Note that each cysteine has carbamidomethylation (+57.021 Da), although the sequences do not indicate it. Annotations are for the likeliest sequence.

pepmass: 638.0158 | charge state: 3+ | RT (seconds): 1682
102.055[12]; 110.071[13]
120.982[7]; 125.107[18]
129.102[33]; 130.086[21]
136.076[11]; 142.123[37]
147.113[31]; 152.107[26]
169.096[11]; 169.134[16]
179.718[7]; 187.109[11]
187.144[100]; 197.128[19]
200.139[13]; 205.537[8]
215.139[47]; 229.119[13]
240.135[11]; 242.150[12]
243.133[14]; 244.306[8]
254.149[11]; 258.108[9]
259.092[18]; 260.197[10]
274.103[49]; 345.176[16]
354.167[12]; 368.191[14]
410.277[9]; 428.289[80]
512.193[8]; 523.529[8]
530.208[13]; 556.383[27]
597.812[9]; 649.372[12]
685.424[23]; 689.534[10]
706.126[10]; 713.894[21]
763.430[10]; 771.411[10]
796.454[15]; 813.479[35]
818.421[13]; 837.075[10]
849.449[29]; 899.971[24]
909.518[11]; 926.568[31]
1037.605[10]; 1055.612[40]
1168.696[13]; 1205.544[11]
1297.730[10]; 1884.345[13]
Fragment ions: 102.055 [imm E] | 129.102 [y(1)-H2O] | 130.086 [y(1)-NH3] | 147.113 [y(1)] | 169.096 [internal-PA] | 187.144 [a(2)] | 197.128 [b(2)-H2O] | 215.139 [b(2)] | 229.119 [internal-VE] | 242.150 [internal-IQ] | 243.133 [internal-EL] | 254.149 [b(3)-H2O] | 258.108 [internal-QE] | 259.092 [internal-EE] | 260.197 [y(2)] | 274.103 [internal-TGD] | 410.277 [y(4)-H2O] | 428.289 [y(4)] | 556.383 [y(5)] | 649.372 [y(11) 2+] | 685.424 [y(6)] | 713.894 [y(12) 2+] | 763.430 [y(13) 2+] | 796.454 [y(7)-NH3] | 813.479 [y(7)] | 849.449 [y(15) 2+] | 899.971 [y(16) 2+] | 926.568 [y(8)] | 1037.605 [y(9)-H2O] | 1055.612 [y(9)] | 1168.696 [y(10)] | 1297.730 [y(11)]
Candidate peptides:
1) LTGDVEELEIQEKPALK - high
PTMs: none
Matched intensity: 69%
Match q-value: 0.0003

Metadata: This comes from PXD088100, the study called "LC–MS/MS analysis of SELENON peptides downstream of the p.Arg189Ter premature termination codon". Origin (species): Homo sapiens. The study tests whether the SELENON p.Arg189Ter nonsense variant undergoes translational readthrough by looking for peptides downstream of the premature stop codon. HEK293 cells expressing wild-type or R189* SELENON, grown with sodium selenite, were analysed as whole-cell lysates and as FLAG immunoprecipitates, one run each. Recorded for this sample: strain: HEK293; material: cultured cells; genotype: expressing SELENON R189* nonsense variant (FLAG-tagged); treatment: sodium selenite; dose: 1 µM; extract: whole-cell lysate, gel-separated. For digestion, trypsin was used. Acquired on Q Exactive with HCD.